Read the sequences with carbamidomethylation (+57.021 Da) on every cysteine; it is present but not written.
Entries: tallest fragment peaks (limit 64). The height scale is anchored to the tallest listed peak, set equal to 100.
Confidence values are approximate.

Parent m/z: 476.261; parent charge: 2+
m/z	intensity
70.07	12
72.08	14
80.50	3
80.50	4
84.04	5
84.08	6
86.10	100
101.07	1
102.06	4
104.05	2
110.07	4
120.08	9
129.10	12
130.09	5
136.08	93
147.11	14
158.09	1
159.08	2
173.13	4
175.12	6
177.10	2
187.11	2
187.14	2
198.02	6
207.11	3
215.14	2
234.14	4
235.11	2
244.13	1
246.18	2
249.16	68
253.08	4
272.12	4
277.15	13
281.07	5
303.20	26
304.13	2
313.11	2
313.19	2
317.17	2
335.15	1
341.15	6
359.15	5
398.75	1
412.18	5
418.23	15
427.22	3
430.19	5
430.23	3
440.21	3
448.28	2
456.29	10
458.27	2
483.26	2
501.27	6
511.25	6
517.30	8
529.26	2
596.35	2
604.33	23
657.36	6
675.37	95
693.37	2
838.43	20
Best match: LYASVDGVK (99%)
Modifications: none
Molecular formula: C43H70N10O14
Calculated mass: 950.5073 Da
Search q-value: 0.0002
Measured neutral mass: 950.507 Da
Order taken from the database: none
Matched peaks:
70.07	12	?
72.08	14	imm. V
80.50	3	?
80.50	4	?
84.04	5	?
84.08	6	imm. K-NH3
86.10	100	imm. L/I
101.07	1	?
102.06	4	?
104.05	2	?
110.07	4	?
120.08	9	?
129.10	12	y1-H2O
130.09	5	y1-NH3
136.08	93	imm. Y
147.11	14	y1
158.09	1	?
159.08	2	int(AS)
173.13	4	?
175.12	6	?
177.10	2	?
187.11	2	int(SV)
187.14	2	?
198.02	6	?
207.11	3	int(YA-CO)
215.14	2	?
234.14	4	?
235.11	2	int(YA)
244.13	1	?
246.18	2	y2
249.16	68	a2
253.08	4	?
272.12	4	int(VDG)
277.15	13	b2
281.07	5	?
303.20	26	y3
304.13	2	?
313.11	2	?
313.19	2	?
317.17	2	?
335.15	1	?
341.15	6	?
359.15	5	int(SVDG)
398.75	1	?
412.18	5	?
418.23	15	y4
427.22	3	?
430.19	5	?
430.23	3	?
440.21	3	?
448.28	2	?
456.29	10	?
458.27	2	?
483.26	2	?
501.27	6	?
511.25	6	?
517.30	8	y5
529.26	2	?
596.35	2	?
604.33	23	y6
657.36	6	y7-H2O
675.37	95	y7
693.37	2	?
838.43	20	y8

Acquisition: Derived from Schistosoma mansoni. Sample details: material: esophageal fragment of adult worm; time: adult, 45 days after mouse infection. The peptides result from digestion with trypsin. What were the spectra measured on? Q Exactive HF.